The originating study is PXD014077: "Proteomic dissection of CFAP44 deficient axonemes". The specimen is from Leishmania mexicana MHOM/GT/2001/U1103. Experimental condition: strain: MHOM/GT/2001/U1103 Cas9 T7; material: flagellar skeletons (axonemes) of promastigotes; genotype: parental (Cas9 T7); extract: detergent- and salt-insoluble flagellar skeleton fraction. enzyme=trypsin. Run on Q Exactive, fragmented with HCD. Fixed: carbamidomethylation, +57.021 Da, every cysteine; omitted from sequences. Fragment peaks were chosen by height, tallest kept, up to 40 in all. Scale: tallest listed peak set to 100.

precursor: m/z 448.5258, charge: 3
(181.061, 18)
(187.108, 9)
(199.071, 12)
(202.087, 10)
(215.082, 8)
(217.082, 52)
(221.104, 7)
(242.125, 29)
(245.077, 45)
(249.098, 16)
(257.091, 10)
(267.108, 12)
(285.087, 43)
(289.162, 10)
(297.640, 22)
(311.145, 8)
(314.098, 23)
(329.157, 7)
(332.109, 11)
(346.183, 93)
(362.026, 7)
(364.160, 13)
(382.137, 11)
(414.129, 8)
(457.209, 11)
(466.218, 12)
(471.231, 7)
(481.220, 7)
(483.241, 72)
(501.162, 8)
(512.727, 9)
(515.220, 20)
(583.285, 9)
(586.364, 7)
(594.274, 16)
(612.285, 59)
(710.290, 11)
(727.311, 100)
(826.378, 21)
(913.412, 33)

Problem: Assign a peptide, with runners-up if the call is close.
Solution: WDESVDEHGNR (very high)

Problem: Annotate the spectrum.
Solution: 187.108 int. SV | 199.071 int. ES-H2O | 217.082 int. ES | 242.125 y4 2+ | 245.077 int. DE | 249.098 int. EH-H2O | 267.108 int. EH | 289.162 y2 | 297.640 y5-H2O 2+ | 314.098 int. DES-H2O | 329.157 y3-NH3 | 332.109 int. DES | 346.183 y3 | 364.160 y6 2+ | 382.137 int. DEH | 457.209 y8 2+ | 466.218 y4-NH3 | 483.241 y4 | 512.727 y9-H2O 2+ | 594.274 y5-H2O | 612.285 y5 | 710.290 y6-NH3 | 727.311 y6 | 826.378 y7 | 913.412 y8